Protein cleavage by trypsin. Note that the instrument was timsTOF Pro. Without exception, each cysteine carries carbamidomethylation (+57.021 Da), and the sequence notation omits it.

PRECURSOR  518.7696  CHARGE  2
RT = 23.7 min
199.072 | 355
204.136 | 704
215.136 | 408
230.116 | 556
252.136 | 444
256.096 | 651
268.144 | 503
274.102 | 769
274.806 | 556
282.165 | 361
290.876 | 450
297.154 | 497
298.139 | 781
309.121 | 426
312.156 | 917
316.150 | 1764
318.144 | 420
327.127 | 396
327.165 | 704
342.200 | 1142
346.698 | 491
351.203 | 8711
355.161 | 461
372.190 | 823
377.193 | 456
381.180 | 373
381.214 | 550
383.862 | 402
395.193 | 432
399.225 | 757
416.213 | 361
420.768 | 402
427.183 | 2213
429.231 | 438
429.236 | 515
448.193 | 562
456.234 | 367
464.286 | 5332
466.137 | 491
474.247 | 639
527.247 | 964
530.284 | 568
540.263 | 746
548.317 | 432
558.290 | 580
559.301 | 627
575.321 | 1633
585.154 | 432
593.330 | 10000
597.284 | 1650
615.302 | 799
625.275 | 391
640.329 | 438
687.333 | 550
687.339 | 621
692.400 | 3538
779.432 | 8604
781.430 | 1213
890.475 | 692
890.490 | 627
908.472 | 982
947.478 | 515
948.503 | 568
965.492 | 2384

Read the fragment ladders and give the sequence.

Neutral mass 1035.525 Da (precursor m/z 518.7696, 2+).

y ions, from the C-terminus, starting at water plus a proton (19.018):
y2 204.136: +185.118 = possibly G + K
y3 351.203: +147.067 = F
y4 464.286: +113.083 = L/I
y5 593.330: +129.044 = E
y6 692.400: +99.070 = V
y7 779.432: +87.032 = S
y8 908.472: +129.040 = E
y9 965.492: +57.020 = G
Difference between MH+ and the last y ion: 71.04 = A

Result: AGESVELF{185.118}, incomplete where a mass is shown. I and L are not distinguished.

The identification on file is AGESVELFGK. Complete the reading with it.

185.118 Da is GK, whose residues add up to 185.116.
Calculated mass 1035.524 Da; observed 1035.525 Da.

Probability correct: 99%
Matched peaks:
204.14	y2
230.12	a3
274.10	int(GES)
298.14	int(ESV-H2O)
316.15	int(ESV)
327.13	b4-H2O
342.20	int(VEL)
346.70	y6 2+
351.20	y3
381.21	y7-H2O 2+
429.24	int(SVEL)
464.29	y4
474.25	y9-H2O 2+
575.32	y5-H2O
593.33	y5
692.40	y6
779.43	y7
890.48	y8-H2O
908.47	y8
947.48	y9-H2O
965.49	y9